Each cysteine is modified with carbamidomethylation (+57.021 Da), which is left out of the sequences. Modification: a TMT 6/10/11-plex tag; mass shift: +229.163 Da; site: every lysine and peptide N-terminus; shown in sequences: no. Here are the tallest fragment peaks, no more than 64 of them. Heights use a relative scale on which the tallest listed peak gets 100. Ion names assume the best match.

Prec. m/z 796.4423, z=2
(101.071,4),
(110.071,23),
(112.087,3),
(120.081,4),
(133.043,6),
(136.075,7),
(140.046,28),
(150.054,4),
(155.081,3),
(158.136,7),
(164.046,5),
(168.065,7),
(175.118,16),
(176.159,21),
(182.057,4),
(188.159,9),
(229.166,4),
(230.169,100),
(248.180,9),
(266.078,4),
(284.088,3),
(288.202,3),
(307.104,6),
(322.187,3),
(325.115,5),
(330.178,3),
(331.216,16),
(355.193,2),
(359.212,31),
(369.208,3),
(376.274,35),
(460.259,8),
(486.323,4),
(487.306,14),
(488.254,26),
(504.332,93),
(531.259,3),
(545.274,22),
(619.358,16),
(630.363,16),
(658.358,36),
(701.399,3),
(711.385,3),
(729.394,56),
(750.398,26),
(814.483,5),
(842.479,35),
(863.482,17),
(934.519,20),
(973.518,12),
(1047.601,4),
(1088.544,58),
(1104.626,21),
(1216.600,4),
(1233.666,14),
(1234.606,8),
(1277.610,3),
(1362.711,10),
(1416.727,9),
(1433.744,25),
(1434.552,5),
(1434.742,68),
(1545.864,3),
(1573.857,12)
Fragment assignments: 376.274 = y_1 +K, 504.332 = y_2 +Q, 619.358 = y_3 +D, 750.398 = y_4 +M, 863.482 = y_5 +I, 934.519 = y_6 +A, 1047.601 = y_7 +L, 1104.626 = y_8 +G, 1233.666 = y_9 +E, 359.212 = b_1 +E, 488.254 = b_2 +E, 545.274 = b_3 +G, 658.358 = b_4 +L, 729.394 = b_5 +A, 842.479 = b_6 +I, 973.518 = b_7 +M, 1088.544 = b_8 +D, 1216.600 = b_9 +Q, 486.323 = y_2-18, 487.306 = y_2-17, 711.385 = b_5-18, 331.216 = a_1, 460.259 = a_2, 630.363 = a_4, 701.399 = a_5, 814.483 = a_6, 101.071 = immonium Q, 230.169 = tag ion
Top candidate: EEGLAIMDQK, probability 99%
Elemental formula: C63[13C]8H120N14[15N]2O22S
Monoisotopic mass: 1590.8693 Da
Explained intensity: 67%
Bonds covered: 9 of 9
Source protein: Aspartyl/asparaginy/proline hydroxylase domain-containing protein (NEMVEDRAFT_v1g173452, A7SR93)
Location: 284-293
Stretches of unproven order: none

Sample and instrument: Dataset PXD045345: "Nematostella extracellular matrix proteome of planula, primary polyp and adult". Origin (species): Nematostella vectensis. Conditions of this sample: material: decellularized mesoglea (extracellular matrix). Cleaved with trypsin. Spectra were acquired on Q Exactive.